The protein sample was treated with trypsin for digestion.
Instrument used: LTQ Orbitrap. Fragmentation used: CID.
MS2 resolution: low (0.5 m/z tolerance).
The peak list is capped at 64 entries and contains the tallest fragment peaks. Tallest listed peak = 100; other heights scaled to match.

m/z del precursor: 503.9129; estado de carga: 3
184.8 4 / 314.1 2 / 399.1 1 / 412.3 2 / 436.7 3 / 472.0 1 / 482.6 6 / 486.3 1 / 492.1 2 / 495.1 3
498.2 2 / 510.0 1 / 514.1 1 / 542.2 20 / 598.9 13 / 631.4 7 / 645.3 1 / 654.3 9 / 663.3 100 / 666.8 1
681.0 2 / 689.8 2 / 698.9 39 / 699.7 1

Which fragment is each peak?
y8++ at 542.2, y9++ at 598.9, y10++ at 663.3, y11++ at 698.9, b6 at 631.4, y10-H2O++ at 654.3, p-H2O+++ at 498.2

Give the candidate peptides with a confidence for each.
IAELGM(ox)M(ox)HRYEK
Estimated probability: 0.99
Next best: none

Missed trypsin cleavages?
Cleavage did not occur after R9; the total is 1.